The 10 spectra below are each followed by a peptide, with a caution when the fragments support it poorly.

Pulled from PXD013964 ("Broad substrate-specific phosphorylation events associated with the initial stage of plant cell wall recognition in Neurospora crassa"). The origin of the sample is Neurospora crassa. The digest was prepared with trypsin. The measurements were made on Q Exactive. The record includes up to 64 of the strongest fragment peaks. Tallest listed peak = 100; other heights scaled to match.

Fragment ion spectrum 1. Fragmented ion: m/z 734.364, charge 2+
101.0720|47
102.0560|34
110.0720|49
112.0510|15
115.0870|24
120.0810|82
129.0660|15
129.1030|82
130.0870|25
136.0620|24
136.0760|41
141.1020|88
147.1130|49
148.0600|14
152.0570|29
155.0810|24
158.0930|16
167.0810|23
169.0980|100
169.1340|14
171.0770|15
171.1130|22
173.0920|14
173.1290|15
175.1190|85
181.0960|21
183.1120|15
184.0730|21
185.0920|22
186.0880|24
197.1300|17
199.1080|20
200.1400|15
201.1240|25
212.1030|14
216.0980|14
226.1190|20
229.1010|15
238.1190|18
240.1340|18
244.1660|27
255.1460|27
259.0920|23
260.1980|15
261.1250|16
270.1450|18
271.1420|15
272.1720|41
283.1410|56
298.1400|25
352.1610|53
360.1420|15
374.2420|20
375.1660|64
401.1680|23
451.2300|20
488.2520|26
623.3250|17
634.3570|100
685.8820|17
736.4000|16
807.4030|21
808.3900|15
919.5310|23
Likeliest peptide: PANS[Phospho]VTALPYNIK (0.95)
Fragment matches:
b2	169.10
y5	634.36
a2	141.10
y1-H2O	129.10
internal PYN	375.17
b3	283.14
b4-H3PO4	352.16
y1	147.11
Imm-Y	136.08
a3	255.15
internal LPYN	488.25
y1-NH3	130.09
y8	919.53
b5-H3PO4	451.23
y3	374.24
b8-H3PO4	736.40
y2	260.20

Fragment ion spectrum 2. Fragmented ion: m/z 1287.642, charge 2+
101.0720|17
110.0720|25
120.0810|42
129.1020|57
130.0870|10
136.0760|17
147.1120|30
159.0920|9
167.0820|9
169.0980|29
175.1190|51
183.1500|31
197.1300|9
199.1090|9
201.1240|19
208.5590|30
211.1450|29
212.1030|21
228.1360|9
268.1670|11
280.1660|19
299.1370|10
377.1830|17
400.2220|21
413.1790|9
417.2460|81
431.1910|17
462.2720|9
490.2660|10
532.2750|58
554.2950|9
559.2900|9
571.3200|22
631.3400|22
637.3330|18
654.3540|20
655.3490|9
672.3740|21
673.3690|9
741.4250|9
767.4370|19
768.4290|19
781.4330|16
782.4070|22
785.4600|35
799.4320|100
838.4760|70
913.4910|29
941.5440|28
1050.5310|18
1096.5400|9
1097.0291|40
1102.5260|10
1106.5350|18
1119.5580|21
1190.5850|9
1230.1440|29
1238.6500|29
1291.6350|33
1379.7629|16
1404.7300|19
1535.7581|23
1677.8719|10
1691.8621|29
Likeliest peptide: KLNSQTIGVMITAS[Phospho]HNPAVDNGVK (0.90); else KLNSQTIGVMIT[Phospho]ASHNPAVDNGVK (0.05)
Same sequence; the site is what is uncertain.
Fragment matches for the first candidate:
y8	799.43
y4	417.25
y5	532.28
y1-H2O	129.10
b7	785.46
y13-H3PO4	1291.64
y1	147.11
y9	913.49
internal PA	169.10
prec-H3PO4++	1238.65
y17-H3PO4	1691.86
b9	941.54
Imm-H	110.07
y15-H3PO4	1535.76
y8-NH3	782.41
y6	631.34
b5	571.32
b6	672.37
y4-NH3	400.22
internal NP	212.10
y11-H3PO4	1119.56
b6-H2O	654.35
y14-H3PO4	1404.73
b7-H2O	767.44
b7-NH3	768.43
y10	1050.53
internal NSQT	431.19
Imm-Q	101.07
y8-H2O	781.43
internal PAV	268.17
y1-NH3	130.09
b16-H3PO4	1677.87
y12-H3PO4	1190.59
b5-NH3	554.30
b6-NH3	655.35
internal LN	228.14

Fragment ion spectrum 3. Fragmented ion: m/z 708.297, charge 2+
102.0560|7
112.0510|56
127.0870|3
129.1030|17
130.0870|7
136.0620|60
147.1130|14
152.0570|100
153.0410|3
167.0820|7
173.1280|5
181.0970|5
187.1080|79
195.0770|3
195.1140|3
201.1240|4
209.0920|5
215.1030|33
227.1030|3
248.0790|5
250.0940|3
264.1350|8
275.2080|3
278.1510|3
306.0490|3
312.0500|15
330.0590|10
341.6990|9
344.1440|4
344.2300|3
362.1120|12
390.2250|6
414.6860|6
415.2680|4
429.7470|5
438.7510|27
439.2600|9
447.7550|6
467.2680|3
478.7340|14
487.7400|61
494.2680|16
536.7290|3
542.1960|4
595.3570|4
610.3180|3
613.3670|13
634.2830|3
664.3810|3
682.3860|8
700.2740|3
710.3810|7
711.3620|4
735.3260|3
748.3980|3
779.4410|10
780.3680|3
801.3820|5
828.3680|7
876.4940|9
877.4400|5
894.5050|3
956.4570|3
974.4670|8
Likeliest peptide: DVEPPS[Phospho]PTAS[Phospho]KK (0.80); else DVEPPS[Phospho]PT[Phospho]ASKK (0.20)
Same sequence; the site is what is uncertain.
Fragment matches for the first candidate:
a2	187.11
y9-H3PO4++	487.74
b2	215.10
y1-H2O	129.10
y1	147.11
y6-H3PO4	613.37
internal PPS[Phospho]	362.11
y9-H3PO4	974.47
y1-NH3	130.09
Imm-E	102.06
b3	344.14
y4-H3PO4	415.27
y9++	536.73
y2	275.21
y3-H3PO4	344.23
y7-H3PO4	780.37

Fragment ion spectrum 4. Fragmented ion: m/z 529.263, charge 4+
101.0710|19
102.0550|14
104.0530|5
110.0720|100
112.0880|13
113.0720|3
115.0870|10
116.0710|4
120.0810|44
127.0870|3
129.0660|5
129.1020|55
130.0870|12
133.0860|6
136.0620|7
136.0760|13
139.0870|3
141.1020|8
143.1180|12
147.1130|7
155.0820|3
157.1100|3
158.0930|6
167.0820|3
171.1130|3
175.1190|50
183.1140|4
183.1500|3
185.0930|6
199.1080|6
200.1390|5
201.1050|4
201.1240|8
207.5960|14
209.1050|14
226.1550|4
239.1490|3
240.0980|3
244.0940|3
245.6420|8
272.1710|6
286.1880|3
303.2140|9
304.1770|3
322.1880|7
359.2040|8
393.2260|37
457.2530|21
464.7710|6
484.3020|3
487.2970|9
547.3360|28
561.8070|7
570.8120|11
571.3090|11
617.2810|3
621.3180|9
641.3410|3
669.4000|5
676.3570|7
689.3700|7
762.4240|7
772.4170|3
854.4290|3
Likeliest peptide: HALAPMATT[Phospho]PDRPTSPSKR (0.55); else HALAPMAT[Phospho]TPDRPTSPSKR (0.40)
Same sequence; the site is what is uncertain.
Fragment matches for the first candidate:
Imm-H	110.07
y1	175.12
b4	393.23
b2	209.11
Imm-R-NH3	112.09
y10++ M+1	571.31
y10++	570.81
b6	621.32
y2	303.21
y4	487.30
b5++	245.64
y10-H2O++	561.81
b3	322.19
internal PT	199.11
y1-NH3	158.09
internal SP	185.09
y8++	464.77
Imm-M	104.05
internal PT-CO	171.11
b3-H2O	304.18
y1-H2O	157.11
internal SP-H2O	167.08
y2-NH3	286.19

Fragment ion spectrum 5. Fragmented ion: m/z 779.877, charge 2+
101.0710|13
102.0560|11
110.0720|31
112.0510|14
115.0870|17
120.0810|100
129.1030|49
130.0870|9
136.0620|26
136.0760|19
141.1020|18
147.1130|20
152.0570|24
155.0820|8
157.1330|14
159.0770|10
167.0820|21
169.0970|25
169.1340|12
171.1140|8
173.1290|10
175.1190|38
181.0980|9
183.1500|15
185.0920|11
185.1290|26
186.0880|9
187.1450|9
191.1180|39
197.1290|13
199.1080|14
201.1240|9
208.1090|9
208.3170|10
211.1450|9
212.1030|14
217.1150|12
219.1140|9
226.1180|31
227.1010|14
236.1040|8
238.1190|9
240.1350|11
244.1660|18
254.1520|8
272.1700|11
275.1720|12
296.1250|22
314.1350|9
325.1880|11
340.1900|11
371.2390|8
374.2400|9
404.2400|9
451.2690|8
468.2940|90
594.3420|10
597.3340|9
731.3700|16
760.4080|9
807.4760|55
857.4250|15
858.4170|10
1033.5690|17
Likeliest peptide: LASSS[Phospho]PEPLEPPVR (0.65); else LASS[Phospho]SPEPLEPPVR (0.20); else LAS[Phospho]SSPEPLEPPVR (0.15)
Same sequence; the site is what is uncertain.
Fragment matches for the first candidate:
y4	468.29
y7	807.48
y1	175.12
b2	185.13
a3	244.17
y9	1033.57
a2	157.13
internal EPL	340.19
Imm-E	102.06
y5	597.33
y7++	404.24
b3-H2O	254.15
y4-NH3	451.27
y3	371.24

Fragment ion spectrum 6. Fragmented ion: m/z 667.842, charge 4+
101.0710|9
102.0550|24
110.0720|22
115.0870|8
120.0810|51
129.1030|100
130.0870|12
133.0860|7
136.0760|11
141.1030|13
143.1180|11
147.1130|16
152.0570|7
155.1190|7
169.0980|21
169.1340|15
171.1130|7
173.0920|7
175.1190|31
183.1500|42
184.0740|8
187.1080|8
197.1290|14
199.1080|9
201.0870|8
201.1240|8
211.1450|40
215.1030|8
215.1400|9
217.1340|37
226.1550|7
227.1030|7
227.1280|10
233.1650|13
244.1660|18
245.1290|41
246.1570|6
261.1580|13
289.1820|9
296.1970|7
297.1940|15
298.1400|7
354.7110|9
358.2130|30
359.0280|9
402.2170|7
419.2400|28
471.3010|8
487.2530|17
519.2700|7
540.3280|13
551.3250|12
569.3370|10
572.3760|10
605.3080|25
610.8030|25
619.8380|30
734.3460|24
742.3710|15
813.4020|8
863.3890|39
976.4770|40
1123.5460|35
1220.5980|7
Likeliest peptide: RKTAT[Phospho]PAEEAEPAKPVVAPASPENK (0.75); else RKT[Phospho]ATPAEEAEPAKPVVAPASPENK (0.10)
Same sequence; the site is what is uncertain.
Fragment matches for the first candidate:
y1-H2O	129.10
b8-H3PO4++	419.24
Imm-E	102.06
y4	487.25
y1	147.11
y7	742.37
b5-H3PO4	540.33
y2	261.16
y1-NH3	130.09
b7-H3PO4++	354.71
y8	813.40
b10-H3PO4++	519.27

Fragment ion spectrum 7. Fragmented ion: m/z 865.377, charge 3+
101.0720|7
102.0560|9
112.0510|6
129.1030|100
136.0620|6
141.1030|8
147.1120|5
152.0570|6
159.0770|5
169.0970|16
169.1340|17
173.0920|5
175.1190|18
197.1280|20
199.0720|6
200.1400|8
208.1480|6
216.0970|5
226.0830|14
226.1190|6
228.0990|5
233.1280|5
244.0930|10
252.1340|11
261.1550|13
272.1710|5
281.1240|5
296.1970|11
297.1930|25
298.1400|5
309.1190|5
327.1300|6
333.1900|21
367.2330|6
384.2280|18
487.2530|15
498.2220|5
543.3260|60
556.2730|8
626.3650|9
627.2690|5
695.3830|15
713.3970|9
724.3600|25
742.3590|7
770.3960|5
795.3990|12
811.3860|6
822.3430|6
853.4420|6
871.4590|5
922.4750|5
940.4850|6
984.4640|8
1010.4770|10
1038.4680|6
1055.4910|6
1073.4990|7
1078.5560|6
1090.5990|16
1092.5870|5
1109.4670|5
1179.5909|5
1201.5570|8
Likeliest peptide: ENTSGPRPYAQTGVS[Phospho]GTST[Phospho]PIGTR (0.75); else ENTSGPRPYAQTGVS[Phospho]GTS[Phospho]TPIGTR (0.10)
Same sequence; the site is what is uncertain.
Fragment matches for the first candidate:
y5	543.33
y3	333.19
y1	175.12
b2-H2O	226.08
b2	244.09
y7-H3PO4	713.40
a1	102.06
y6-H3PO4	626.37
b9-H2O	984.46
b11	1201.56
b10	1073.50
Imm-Q	101.07
b7	742.36
b10-H2O	1055.49
y10-H3PO4	1038.47
b3-H2O	327.13
y7	811.39
y5++	272.17
a2	216.10
y9-H3PO4	871.46

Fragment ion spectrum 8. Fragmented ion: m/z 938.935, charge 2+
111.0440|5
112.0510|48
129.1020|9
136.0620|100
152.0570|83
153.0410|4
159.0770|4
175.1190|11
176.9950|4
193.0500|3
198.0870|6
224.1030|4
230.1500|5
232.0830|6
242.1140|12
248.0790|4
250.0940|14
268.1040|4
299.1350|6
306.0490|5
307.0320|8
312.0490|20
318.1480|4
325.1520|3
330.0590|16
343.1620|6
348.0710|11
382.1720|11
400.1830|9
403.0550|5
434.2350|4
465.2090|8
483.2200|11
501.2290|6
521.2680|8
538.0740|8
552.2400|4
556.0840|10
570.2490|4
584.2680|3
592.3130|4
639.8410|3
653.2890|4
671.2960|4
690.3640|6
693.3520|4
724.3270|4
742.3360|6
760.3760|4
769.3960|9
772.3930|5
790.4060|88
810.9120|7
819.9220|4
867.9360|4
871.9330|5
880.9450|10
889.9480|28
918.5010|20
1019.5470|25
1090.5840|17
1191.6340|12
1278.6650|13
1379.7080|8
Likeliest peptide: SAT[Phospho]GTTSTATKPTASSATR (0.75); else S[Phospho]ATGTTSTATKPTASSATR (0.15); else SATGT[Phospho]TSTATKPTASSATR (0.10)
Same sequence; the site is what is uncertain.
Fragment matches for the first candidate:
y8	790.41
prec-H3PO4++	889.95
y10	1019.55
y9	918.50
y11	1090.58
y13	1278.67
y12	1191.63
b3-H3PO4	242.11
y1	175.12
y16++	769.40
b5-H3PO4	400.18
y14	1379.71
y5	521.27
y17-H3PO4++	810.91
b4-H3PO4	299.14
b6-H3PO4	501.23
y14++	690.36
y8-H2O	772.39
b2	159.08
y4	434.24
y7	693.35
y13++	639.84

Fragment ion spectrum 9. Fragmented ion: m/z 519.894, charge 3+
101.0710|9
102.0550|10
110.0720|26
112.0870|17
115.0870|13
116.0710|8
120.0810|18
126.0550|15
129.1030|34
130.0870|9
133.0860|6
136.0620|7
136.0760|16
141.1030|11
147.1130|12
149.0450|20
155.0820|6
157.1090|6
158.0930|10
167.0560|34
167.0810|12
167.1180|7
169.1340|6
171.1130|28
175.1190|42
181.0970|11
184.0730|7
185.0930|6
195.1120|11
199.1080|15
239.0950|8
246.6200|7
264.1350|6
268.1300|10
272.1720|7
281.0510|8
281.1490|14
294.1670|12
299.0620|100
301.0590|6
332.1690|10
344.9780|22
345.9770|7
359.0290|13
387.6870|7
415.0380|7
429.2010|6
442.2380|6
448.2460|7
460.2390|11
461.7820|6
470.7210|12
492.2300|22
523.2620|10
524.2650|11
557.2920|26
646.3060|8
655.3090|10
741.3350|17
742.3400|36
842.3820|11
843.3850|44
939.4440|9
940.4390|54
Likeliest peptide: RHES[Phospho]PGQEPPSEK (0.90)
Fragment matches:
y1-H2O	129.10
y5	557.29
Imm-H	110.07
b4-H3PO4	492.23
Imm-R-NH3	112.09
y1	147.11
b2	294.17
y4	460.24
Imm-E	102.06
Imm-Q	101.07
y1-NH3	130.09
b6-H3PO4	646.31
b7-H3PO4++	387.69
b4-H3PO4++	246.62
y4-H2O	442.24

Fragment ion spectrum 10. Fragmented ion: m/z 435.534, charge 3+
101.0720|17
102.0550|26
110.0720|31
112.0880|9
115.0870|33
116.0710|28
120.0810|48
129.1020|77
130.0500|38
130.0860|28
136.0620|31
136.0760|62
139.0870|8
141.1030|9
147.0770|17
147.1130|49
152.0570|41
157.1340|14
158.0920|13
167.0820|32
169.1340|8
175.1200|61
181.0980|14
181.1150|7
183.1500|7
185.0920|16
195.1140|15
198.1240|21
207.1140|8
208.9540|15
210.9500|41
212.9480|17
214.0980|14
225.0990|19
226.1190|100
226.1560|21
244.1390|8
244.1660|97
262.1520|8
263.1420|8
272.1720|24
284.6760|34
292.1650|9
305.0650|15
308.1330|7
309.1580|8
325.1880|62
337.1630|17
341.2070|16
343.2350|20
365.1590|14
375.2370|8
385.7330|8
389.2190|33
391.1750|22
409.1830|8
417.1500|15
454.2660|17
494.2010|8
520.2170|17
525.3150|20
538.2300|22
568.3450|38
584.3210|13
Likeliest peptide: SHTTET[Phospho]PQVPK (0.40); else SHT[Phospho]TETPQVPK (0.30); else S[Phospho]HTTETPQVPK (0.15); else SHTT[Phospho]ETPQVPK (0.10)
Same sequence; the site is what is uncertain.
Fragment matches for the first candidate:
y2	244.17
y1-H2O	129.10
internal PQV	325.19
y1	147.11
y5	568.35
y5++	284.68
Imm-H	110.07
y1-NH3	130.09
Imm-E	102.06
b5-H2O	538.23
y2-H2O	226.16
y3	343.24
b2	225.10
y4-NH3	454.27
Imm-Q	101.07
b4++	214.10
b4-H2O	409.18
b3-H2O	308.13